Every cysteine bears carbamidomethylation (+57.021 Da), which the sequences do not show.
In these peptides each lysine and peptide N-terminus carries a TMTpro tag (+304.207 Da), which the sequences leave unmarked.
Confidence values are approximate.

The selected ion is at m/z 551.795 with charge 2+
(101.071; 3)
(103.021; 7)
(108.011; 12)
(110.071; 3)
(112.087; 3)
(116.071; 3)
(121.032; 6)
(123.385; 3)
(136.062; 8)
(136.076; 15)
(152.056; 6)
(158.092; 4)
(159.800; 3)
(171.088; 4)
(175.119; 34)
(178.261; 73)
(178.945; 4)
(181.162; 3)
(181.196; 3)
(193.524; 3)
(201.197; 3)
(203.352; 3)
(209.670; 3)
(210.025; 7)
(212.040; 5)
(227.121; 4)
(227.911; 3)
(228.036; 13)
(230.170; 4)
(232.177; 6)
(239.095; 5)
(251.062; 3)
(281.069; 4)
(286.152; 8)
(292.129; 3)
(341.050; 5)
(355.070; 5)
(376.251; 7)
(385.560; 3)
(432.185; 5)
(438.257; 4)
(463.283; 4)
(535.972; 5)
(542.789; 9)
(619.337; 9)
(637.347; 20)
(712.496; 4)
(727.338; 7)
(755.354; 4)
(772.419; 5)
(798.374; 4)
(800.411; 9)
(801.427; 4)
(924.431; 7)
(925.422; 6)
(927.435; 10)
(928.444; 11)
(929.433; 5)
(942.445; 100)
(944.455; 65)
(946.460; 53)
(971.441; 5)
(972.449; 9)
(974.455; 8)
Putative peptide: ASSSYQR (confidence 90%)
Molecular formula: C40[13C]7H76N12[15N]2O16 | Theoretical neutral mass: 1101.5739 Da | Matched intensity: 21% | Species: Mus musculus
Peak annotations:
175.119  y1
727.338  y6
376.251  b1
463.283  b2
637.347  b4
800.411  b5
158.092  y1-NH3
286.152  y2-NH3
619.337  b4-H2O
772.419  a5
542.789  p-H2O^2
101.071  imm. Q
112.087  imm. R-NH3
136.076  imm. Y

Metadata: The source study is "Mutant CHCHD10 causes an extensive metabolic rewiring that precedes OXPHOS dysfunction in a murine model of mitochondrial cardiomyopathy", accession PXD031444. The sample is from Mus musculus. Recorded for this sample: material: heart. The protease here was trypsin. MS/MS on Orbitrap Fusion Lumos, fragmentation by HCD.